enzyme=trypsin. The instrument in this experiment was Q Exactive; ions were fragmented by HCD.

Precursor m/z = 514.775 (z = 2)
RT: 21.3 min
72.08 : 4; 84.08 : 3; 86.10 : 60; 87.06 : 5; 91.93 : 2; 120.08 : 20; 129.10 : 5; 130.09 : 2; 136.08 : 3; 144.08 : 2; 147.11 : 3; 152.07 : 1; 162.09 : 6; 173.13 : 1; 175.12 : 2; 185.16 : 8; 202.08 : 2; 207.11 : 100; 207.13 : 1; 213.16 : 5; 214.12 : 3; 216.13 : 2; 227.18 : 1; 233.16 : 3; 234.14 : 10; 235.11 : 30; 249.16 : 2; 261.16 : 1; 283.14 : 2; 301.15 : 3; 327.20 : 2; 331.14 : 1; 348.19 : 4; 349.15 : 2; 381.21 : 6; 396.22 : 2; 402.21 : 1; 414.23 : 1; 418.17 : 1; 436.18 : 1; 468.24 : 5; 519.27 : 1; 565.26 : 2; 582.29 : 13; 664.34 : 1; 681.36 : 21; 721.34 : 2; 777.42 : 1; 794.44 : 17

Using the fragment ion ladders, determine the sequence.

The precursor's neutral mass is 1027.535 Da, given m/z 514.775 and charge 2+.

y series, C-terminal end first, starting from the mass of water plus a proton (19.018):
y1 147.11: +128.09 = K
y2 234.14: +87.03 = S
y3 381.21: +147.07 = F
y4 468.24: +87.03 = S
y5 582.29: +114.05 = N
y6 681.36: +99.07 = V
y7 794.44: +113.08 = L/I
Taking the last y ion from MH+ leaves 234.10 = tentatively A + Y, or F + S, or H + P, order unknown

Reading the b ions from the N-terminus, with a proton (1.007) as the start:
b2 235.11: +234.10 = tentatively A + Y, or F + S, or H + P, order unknown
b3 348.19: +113.08 = L/I

Combined: [gap 234.10]LVNSFSK. These steps give only the mass of each gap. Leu and Ile weigh the same, so both are written L.

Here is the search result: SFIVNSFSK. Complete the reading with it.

SF weighs 234.100, for the gap of 234.10.
Peptide mass: 1027.534 Da (calculated).

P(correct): 0.99
What each peak is: 207.11 = a(2) | 86.10 = Imm-L/I | 235.11 = b(2) | 681.36 = y(6) | 120.08 = Imm-F | 794.44 = y(7) | 582.29 = y(5) | 234.14 = y(2) | 185.16 = internal IV-CO | 381.21 = y(3) | 468.24 = y(4) | 213.16 = internal IV | 87.06 = Imm-N | 129.10 = y(1)-H2O | 72.08 = Imm-V | 348.19 = b(3) | 147.11 = y(1) | 214.12 = internal VN | 233.16 = internal FI-CO | 301.15 = internal VNS | 84.08 = Imm-K-NH3 | 202.08 = internal NS | 216.13 = y(2)-H2O | 565.26 = y(5)-NH3 | 130.09 = y(1)-NH3 | 283.14 = internal VNS-H2O | 349.15 = internal NSF | 327.20 = internal IVN | 414.23 = internal IVNS | 331.14 = internal NSF-H2O | 261.16 = internal FI | 436.18 = internal NSFS | 664.34 = y(6)-NH3 | 777.42 = y(7)-NH3